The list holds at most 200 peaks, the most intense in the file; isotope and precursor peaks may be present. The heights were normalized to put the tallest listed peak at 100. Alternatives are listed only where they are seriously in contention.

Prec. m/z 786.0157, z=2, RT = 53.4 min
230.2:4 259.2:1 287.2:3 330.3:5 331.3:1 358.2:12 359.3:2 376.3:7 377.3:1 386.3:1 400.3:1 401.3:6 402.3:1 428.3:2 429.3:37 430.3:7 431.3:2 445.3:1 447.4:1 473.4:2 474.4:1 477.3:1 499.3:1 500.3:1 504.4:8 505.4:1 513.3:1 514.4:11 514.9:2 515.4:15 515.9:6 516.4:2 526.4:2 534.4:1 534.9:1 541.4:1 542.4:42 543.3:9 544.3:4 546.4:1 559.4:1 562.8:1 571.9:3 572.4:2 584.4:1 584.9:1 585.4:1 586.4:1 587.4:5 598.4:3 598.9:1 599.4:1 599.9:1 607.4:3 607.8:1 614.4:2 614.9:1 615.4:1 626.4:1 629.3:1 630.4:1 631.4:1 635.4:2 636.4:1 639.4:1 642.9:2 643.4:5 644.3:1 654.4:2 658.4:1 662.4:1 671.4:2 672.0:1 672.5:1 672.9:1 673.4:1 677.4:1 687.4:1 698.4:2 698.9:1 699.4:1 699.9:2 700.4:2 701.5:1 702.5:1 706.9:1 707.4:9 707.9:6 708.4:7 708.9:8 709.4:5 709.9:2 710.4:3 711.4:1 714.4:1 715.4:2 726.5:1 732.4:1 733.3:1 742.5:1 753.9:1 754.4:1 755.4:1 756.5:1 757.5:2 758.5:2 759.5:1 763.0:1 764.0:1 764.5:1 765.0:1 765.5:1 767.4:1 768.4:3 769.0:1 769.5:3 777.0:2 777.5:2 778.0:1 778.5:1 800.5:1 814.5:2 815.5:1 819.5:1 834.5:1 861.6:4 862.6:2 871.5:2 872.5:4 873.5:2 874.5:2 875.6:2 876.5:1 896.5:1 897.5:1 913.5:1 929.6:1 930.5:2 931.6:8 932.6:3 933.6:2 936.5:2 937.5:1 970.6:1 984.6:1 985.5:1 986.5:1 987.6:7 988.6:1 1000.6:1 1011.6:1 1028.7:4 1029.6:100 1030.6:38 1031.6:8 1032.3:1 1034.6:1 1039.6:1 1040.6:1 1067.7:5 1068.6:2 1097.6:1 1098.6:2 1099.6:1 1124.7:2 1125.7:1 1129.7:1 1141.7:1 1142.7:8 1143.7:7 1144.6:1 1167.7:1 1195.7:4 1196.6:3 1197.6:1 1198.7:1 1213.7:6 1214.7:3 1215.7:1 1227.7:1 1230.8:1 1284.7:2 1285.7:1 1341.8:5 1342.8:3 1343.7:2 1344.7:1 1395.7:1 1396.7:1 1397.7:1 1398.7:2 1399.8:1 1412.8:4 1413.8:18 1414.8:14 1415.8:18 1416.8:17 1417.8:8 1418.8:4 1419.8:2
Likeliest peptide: [TMT6plex]-GAAIPAK[TMT6plex]GAK[TMT6plex]
Estimated confidence: 99%
PTMs: a TMT 6/10/11-plex tag on the N-terminus, a TMT 6/10/11-plex tag on K7 and a TMT 6/10/11-plex tag on K10
Elemental formula: C63[13C]12H130N15[15N]3O17
Calculated monoisotopic mass: 1570.0175 Da
Error: -0.4 ppm
Share of listed intensity explained: 48%
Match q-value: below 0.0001
Protein match: Nucleolin (NCL, P19338)
Order not shown by the fragments: P5-A6, G8-A9
Peak assignments:
y1+ 376.3
y3+ 504.4
y4+ 861.6
y6+ 1029.6
y6++ 515.4
y7+ 1142.7
y7++ 571.9
y8++ 607.4
b1+ 287.2
b2+ 358.2
b3+ 429.3
b4+ 542.4
b6+ 710.4
b7+ 1067.7
b9+ 1195.7
a2+ 330.3
a3+ 401.3
a4+ 514.4
b2+ 13C 359.3
y1+ 13C 377.3
y3+ 13C 505.4
b4+ 13C 543.3
b6+ 13C 711.4
y4+ 13C 862.6
y6+ 13C 1030.6
b7+ 13C 1068.6
y7+ 13C 1143.7
b9+ 13C 1196.6

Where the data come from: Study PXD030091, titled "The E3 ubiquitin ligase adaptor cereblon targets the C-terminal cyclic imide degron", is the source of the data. Organisms in this study: Homo sapiens and Bos taurus. Recorded for this sample: strain: HEK293T; material: cells. The digesting enzyme was trypsin. Mass spectrometer Orbitrap Fusion Lumos, fragmentation CID. Fragment m/z values are accurate only to about 0.5.